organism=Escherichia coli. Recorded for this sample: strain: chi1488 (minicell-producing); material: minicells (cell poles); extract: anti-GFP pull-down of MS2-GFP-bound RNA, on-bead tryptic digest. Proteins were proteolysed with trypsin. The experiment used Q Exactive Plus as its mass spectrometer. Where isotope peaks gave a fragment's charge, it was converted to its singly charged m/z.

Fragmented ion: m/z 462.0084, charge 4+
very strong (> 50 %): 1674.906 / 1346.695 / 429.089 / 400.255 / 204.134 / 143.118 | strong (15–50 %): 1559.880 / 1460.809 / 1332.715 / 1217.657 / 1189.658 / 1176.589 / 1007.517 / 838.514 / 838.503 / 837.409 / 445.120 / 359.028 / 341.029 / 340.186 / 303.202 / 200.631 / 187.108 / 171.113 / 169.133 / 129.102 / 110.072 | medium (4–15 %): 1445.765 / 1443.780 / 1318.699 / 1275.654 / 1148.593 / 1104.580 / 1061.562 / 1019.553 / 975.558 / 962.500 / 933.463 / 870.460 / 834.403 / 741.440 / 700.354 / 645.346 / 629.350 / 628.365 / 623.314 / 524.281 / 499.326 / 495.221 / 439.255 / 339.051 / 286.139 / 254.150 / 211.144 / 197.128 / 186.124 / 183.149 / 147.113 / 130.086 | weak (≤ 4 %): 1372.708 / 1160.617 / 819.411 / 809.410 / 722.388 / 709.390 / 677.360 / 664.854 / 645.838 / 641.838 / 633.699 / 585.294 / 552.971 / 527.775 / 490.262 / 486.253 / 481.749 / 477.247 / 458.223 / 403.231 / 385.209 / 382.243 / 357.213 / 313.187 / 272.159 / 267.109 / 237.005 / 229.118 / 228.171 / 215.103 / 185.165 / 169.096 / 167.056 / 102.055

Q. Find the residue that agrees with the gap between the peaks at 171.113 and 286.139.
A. Gap of 115.026 observed, consistent with residue mass 115.027 for aspartate (D).

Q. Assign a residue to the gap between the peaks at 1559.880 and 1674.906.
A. The interval measures 115.026 and matches aspartate (D), residue mass 115.027.

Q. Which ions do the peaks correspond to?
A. 147.113 is y1 +K; 204.134 is y2 +G; 303.202 is y3 +V; 400.255 is y4 +P; 200.631 is y4++; 499.326 is y5 +V; 628.365 is y6 +E; 838.503 is y8 +PI; 975.558 is y9 +H; 1332.715 is y12 +DLE; 1460.809 is y13 +K; 1559.880 is y14 +V; 1674.906 is y15 +D; 171.113 is b2 +GL; 286.139 is b3 +D; 385.209 is b4 +V; 870.460 is b8; 1007.517 is b9 +H; 1217.657 is b11 +PI; 1346.695 is b12 +E; 1445.765 is b13 +V; 129.102 is y1-H2O; 130.086 is y1-NH3; 186.124 is y2-H2O; 187.108 is y2-NH3; 382.243 is y4-H2O; 1443.780 is y13-NH3; 143.118 is a2; 357.213 is a4; 1189.658 is a11; 1318.699 is a12; 169.133 is int VP-CO; 183.149 is int PI-CO; 197.128 is int VP; 211.144 is int PI; 215.103 is int DV; 228.171 is int VK; 229.118 is int LD; 254.150 is int PVG; 267.109 is int EH; 340.186 is int PIE; 439.255 is int PIEV; 458.223 is int DVKD; 477.247 is int LEHP; 486.253 is int KDLE; 495.221 is int DLEH; 102.055 is imm E; 110.072 is imm H

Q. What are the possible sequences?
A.
1. GLDVKDLEHPIEVPVGK (confident)

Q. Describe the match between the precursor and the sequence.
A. We calculate m/z 462.0084, so the error is +0.1 ppm.

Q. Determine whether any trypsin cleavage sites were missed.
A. Total missed: 1 (after K5).

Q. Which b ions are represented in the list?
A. b2, b3, b4, b8, b9, b11, b12 and b13.

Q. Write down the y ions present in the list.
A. y1, y2, y3, y4, y5, y6, y8, y9, y12, y13, y14 and y15.